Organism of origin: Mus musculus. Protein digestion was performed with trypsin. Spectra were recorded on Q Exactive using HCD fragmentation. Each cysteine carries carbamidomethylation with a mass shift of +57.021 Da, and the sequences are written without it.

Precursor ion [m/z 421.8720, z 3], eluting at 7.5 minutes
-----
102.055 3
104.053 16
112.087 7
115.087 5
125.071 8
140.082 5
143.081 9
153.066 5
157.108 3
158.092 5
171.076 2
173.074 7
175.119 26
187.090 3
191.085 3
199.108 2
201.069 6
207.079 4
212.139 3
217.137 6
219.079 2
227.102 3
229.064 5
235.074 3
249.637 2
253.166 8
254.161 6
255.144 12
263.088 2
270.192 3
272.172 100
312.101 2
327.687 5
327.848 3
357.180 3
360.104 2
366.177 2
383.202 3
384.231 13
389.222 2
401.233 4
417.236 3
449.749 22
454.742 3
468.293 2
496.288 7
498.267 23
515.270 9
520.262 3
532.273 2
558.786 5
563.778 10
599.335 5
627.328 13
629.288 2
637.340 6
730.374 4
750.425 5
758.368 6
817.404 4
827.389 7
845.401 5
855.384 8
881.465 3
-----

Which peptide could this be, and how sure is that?
M[Oxidation]SMMIRPEPR, 98%

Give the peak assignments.
| m/z | ion |
|---|---|
| 272.172 | y(2) |
| 175.119 | y(1) |
| 498.267 | y(4) |
| 449.749 | y(7)++ |
| 104.053 | Imm-M |
| 384.231 | y(6)++ |
| 255.144 | y(2)-NH3 |
| 515.270 | y(8)++ |
| 496.288 | int(IRPE) |
| 112.087 | Imm-R-NH3 |
| 254.161 | y(2)-H2O |
| 637.340 | y(5)-NH3 |
| 201.069 | int(SM-H2O) |
| 750.425 | y(6)-NH3 |
| 558.786 | y(9)++ |
| 327.687 | y(5)++ |
| 158.092 | y(1)-NH3 |
| 207.079 | a(2) |
| 401.233 | int(MIR) |
| 881.465 | y(7)-NH3 |
| 157.108 | y(1)-H2O |
| 191.085 | int(SM-CO) |
| 235.074 | b(2) |
| 270.192 | int(IR) |
| 383.202 | y(3)-H2O |
| 227.102 | int(PE) |
| 102.055 | Imm-E |
| 219.079 | int(SM) |
| 263.088 | int(MM) |
| 249.637 | y(4)++ |
| 532.273 | int(MMIR) |
| 199.108 | int(PE-CO) |
| 171.076 | b(2)-CH4SO |

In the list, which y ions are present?
y1, y2, y4, y5, y6, y7, y8 and y9.